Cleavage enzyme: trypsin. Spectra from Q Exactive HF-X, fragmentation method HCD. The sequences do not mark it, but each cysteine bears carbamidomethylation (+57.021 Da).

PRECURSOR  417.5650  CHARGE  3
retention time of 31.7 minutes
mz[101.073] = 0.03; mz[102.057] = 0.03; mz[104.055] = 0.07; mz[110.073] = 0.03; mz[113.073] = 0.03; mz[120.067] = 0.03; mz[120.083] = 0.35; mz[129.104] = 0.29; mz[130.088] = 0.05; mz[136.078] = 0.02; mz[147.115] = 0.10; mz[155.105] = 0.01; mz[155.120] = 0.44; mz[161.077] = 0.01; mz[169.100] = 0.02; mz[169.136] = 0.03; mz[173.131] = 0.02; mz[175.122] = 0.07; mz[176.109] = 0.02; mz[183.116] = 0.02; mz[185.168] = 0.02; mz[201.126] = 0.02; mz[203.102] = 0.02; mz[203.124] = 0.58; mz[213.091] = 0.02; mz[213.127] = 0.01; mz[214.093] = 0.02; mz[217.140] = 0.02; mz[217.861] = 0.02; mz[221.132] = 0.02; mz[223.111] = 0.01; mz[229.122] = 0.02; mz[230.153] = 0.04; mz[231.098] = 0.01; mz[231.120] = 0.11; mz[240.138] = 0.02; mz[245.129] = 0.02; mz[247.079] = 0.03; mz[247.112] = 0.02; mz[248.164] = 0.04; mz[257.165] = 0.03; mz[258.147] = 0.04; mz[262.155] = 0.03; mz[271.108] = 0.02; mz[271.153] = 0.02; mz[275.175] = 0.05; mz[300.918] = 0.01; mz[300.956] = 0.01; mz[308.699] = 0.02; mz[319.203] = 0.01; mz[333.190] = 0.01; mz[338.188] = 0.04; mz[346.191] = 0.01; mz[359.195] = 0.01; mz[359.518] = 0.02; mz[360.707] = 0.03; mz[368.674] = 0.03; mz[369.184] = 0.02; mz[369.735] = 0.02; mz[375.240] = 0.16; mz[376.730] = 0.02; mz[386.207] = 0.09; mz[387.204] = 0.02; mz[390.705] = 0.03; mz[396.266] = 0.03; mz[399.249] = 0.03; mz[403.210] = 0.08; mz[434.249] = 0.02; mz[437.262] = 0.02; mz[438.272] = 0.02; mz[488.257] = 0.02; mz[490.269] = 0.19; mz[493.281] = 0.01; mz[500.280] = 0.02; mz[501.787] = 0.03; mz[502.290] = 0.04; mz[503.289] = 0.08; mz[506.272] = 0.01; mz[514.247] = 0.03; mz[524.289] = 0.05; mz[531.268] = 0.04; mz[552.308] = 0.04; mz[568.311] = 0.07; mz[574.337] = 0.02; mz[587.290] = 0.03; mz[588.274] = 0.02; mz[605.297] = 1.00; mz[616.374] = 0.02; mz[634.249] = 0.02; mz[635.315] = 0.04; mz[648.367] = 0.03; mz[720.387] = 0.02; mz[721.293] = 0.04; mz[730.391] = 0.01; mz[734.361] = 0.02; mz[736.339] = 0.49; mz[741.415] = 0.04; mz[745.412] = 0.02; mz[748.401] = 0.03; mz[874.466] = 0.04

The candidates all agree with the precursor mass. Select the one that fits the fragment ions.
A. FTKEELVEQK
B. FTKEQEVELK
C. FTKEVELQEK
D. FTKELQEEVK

Answer: A
A count of matched b and y ions gives 10 for A, 5 for B, 7 for C and 5 for D.

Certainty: 0.99
Identified fragments:
ion	m/z
F immonium	120.083
y1-H2O	129.104
b2-H2O	231.120
y1	147.115
y3-H2O	386.207
y4	503.289
y1-NH3	130.088
y2	275.175
y9²⁺	552.308
y2-NH3	258.147
y7	874.466
b5	635.315
y8²⁺ isotope	502.290
E immonium	102.057
b6	748.401
y8²⁺	501.787
Q immonium	101.073
y2-H2O	257.165
y5	616.374
y6	745.412
b4-H2O	488.257
a2	221.132
b4	506.272
b6-H2O	730.391